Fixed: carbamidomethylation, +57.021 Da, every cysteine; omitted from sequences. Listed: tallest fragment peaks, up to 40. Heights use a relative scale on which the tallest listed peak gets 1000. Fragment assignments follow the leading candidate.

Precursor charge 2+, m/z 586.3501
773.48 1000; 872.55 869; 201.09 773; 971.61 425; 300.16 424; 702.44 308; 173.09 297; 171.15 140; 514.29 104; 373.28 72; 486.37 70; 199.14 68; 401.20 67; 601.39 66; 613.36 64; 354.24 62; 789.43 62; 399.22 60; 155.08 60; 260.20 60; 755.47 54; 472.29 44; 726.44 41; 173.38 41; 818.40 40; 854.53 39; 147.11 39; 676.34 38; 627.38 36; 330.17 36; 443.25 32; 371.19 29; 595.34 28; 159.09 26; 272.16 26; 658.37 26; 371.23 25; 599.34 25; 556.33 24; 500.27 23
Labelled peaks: 147.11 [y1], 260.20 [y2], 373.28 [y3], 486.37 [y4], 601.39 [y5], 702.44 [y6], 773.48 [y7], 872.55 [y8], 971.61 [y9], 201.09 [b2], 300.16 [b3], 399.22 [b4], 755.47 [y7-18], 854.53 [y8-18], 173.09 [a2], 272.16 [a3], 171.15 [int(VV-28)], 199.14 [int(VV)], 330.17 [int(TDL)], 401.20 [int(ATDL)], 443.25 [int(TDLL)]
Candidates:
1. AEVVATDLLLK - 0.99
Mass error: -0.3 ppm | Matched intensity: 86% | Cleavages seen: 9 of 10 | Source protein: Malyl-CoA lyase (mcl1, A0A0D8FWP4) | Protein positions: 108-118 | Cleavage: one end was not made by the enzyme | Residues the ladder does not order: A1-E2

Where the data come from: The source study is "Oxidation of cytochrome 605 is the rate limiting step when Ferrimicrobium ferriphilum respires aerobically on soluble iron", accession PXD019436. The biological source of the sample is Ferrimicrobium acidiphilum DSM 19497. Recorded for this sample: strain: DSM 19497; material: cells. Digestion enzyme: trypsin. Acquired on Orbitrap Fusion with HCD.